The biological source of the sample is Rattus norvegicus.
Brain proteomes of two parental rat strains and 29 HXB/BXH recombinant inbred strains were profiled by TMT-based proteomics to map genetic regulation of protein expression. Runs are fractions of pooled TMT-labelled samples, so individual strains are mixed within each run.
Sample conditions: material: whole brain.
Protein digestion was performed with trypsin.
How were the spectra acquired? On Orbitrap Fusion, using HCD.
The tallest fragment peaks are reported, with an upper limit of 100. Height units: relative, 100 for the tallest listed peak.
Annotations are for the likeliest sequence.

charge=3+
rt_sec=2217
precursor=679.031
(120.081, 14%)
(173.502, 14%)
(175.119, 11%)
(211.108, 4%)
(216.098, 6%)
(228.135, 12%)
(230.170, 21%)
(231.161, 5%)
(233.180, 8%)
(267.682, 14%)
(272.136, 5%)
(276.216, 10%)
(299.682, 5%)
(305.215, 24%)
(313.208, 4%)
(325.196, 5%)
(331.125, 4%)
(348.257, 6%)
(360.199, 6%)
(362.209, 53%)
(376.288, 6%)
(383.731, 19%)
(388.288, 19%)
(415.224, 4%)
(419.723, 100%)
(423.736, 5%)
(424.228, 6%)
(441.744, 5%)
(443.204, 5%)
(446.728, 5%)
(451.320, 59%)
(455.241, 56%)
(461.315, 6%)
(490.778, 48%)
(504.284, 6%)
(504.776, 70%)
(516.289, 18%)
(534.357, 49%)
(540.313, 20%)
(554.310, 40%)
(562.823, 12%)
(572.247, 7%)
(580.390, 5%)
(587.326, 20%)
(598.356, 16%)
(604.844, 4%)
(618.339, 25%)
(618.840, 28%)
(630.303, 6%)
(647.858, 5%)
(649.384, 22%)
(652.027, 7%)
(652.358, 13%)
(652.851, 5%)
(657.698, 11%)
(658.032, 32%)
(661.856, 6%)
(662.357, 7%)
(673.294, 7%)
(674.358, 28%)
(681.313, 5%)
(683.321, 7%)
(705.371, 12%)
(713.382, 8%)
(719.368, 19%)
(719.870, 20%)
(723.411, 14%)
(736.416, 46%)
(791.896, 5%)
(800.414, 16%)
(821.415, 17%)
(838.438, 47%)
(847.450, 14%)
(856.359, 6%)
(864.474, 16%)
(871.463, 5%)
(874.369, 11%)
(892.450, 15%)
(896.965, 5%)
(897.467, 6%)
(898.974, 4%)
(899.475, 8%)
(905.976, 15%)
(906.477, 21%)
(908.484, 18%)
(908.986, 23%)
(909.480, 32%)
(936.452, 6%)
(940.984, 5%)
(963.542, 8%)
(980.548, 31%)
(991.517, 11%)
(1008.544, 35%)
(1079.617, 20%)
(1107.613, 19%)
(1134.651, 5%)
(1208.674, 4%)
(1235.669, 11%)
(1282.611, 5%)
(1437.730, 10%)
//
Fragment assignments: 451.320 y1; 598.356 y2; 299.682 y2^2; 713.382 y3; 800.414 y4; 461.315 b1; 231.161 b1^2; 723.411 b3; 362.209 b3^2; 838.438 b4; 419.723 b4^2; 909.480 b5; 455.241 b5^2; 1008.544 b6; 504.776 b6^2; 1107.613 b7; 554.310 b7^2; 1235.669 b8; 618.339 b8^2; 661.856 b9^2; 1437.730 b10; 719.368 b10^2; 534.357 y2-64; 267.682 y2-64^2; 649.384 y3-64; 736.416 y4-64; 864.474 y5-64; 963.542 y6-64; 821.415 b4-17; 892.450 b5-17; 446.728 b5-17^2; 991.517 b6-17; 652.851 b9-18^2; 580.390 a2; 980.548 a6; 1079.617 a7; 657.698 p-64^3; 216.098 QS internal; 228.135 VQ internal; 331.125 QSD internal; 120.081 imm. F; 305.215 whole tag; 618.840 b8^2 M+1; 662.357 b9^2 M+1; 719.870 b10^2 M+1
Top candidate: (+304.21)-RFDDAVVQSDM(+15.99)K(+304.21) - 99%
Mods: a TMTpro tag on the N-terminus, oxidation on M11 and a TMTpro tag on K12
Molecular formula: C75[13C]14H145N19[15N]4O28S
Explained intensity: 64%
Precursor neutral mass: 2034.071 Da
Order taken from the database: F2-D3